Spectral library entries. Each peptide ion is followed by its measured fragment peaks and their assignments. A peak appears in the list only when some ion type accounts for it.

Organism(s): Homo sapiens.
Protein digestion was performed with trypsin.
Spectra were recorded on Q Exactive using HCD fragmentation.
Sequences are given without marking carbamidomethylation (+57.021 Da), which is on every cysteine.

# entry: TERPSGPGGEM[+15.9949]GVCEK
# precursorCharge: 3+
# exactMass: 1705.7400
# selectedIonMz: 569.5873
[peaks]
102.056/17 "immonium E"
129.102/25 "y1-H2O"
130.087/9 "y1-NH3"
147.114/9 "y1"
155.082/8 "int. GP"
187.072/8 "int. GE"
203.103/8 "a2"
258.146/6 "y2-H2O"
276.155/6 "y2"
277.085/7 "int. EM[+15.9949]"
290.082/7 "int. CE"
382.689/8 "b8-H2O++"
387.199/26 "b3"
391.692/14 "b8++"
411.204/7 "b9-H2O++"
420.205/7 "b9++"
436.187/62 "y3"
463.192/6 "y8++"
475.720/8 "b10-H2O++"
484.726/7 "b10++"
535.257/9 "y4"
540.228/25 "y10++"
548.254/35 "precursor-CH4SO+++"
592.278/61 "y5"
600.310/19 "a6"
628.306/100 "b6"
675.311/29 "y6-CH4SO"
738.841/6 "y14++"
739.320/51 "y6"
782.381/37 "b8"
839.406/38 "b9"
968.437/28 "b10"
982.392/20 "y9"
$$$$
ID confidence: near certain

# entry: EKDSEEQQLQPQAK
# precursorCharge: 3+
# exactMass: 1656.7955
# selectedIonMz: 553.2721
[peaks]
101.072/24 "immonium Q"
102.055/12 "a1"
129.103/17 "y1-H2O"
130.087/4 "y1-NH3"
147.113/6 "y1"
198.125/2 "int. QP-CO"
218.150/13 "y2"
226.119/23 "int. QP"
240.098/14 "int. EQ-H2O"
240.135/11 "b2-H2O"
242.151/8 "int. QL"
257.127/2 "int. QQ"
258.108/2 "int. EQ"
297.157/12 "int. PQA"
328.199/4 "y3-H2O"
329.184/6 "y3-NH3"
346.210/4 "y3"
355.161/9 "b3-H2O"
442.194/7 "b4-H2O"
443.262/100 "y4"
478.700/2 "b8-H2O++"
571.233/14 "b5-H2O"
571.321/11 "y5"
684.406/25 "y6"
700.285/10 "b6-H2O"
795.435/8 "y7-NH3"
812.462/7 "y7"
828.331/5 "b7-H2O"
846.343/4 "b7"
957.376/4 "b8-NH3"
974.411/8 "b8"
$$$$
ID confidence: near certain

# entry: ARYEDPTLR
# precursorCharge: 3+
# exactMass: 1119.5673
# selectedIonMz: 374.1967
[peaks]
102.056/27 "immonium E"
112.087/7 "immonium R-NH3"
136.076/100 "immonium Y"
158.093/16 "y1-NH3"
175.120/84 "y1"
186.125/7 "y3-H2O++"
187.145/28 "int. TL-CO"
211.120/63 "b2-NH3"
215.139/7 "int. TL"
228.146/54 "b2"
243.656/57 "y4++"
288.204/51 "y2"
363.212/14 "a3"
389.252/70 "y3"
468.295/67 "y4-H2O"
486.306/84 "y4"
492.257/26 "a4"
520.253/66 "b4"
617.271/7 "b5-H2O"
635.278/88 "b5"
$$$$
ID confidence: near certain

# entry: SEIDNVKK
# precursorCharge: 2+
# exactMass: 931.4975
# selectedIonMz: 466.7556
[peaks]
129.103/32 "y1-H2O"
130.087/5 "y1-NH3"
147.113/9 "y1"
189.087/100 "a2"
217.082/68 "b2"
230.078/6 "int. DN"
275.209/25 "y2"
343.164/16 "int. IDN"
358.720/7 "y6++"
374.276/6 "y3"
414.235/28 "y7-H2O++"
488.319/20 "y4"
603.350/43 "y5"
716.430/77 "y6"
$$$$
ID confidence: near certain

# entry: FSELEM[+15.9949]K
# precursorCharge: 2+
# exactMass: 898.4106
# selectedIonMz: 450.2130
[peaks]
102.056/8 "immonium E"
120.081/100 "immonium F"
129.103/17 "y1-H2O"
130.087/4 "y1-NH3"
147.113/8 "y1"
189.088/3 "int. SE-CO"
199.072/1 "int. SE-H2O"
207.113/20 "a2"
215.140/4 "int. EL-CO"
217.082/4 "int. SE"
217.100/2 "b2-H2O"
225.124/2 "int. EL-H2O"
230.150/9 "y2-CH4SO"
235.108/7 "b2"
243.135/2 "int. EL"
294.148/11 "y2"
330.168/2 "int. SEL"
359.194/1 "y3-CH4SO"
405.182/4 "y3-H2O"
423.193/3 "y3"
459.210/3 "int. SELE"
472.281/5 "y4-CH4SO"
536.276/8 "y4"
601.319/9 "y5-CH4SO"
647.309/2 "y5-H2O"
665.321/6 "y5"
688.352/19 "y6-CH4SO"
752.352/13 "y6"
$$$$
ID confidence: near certain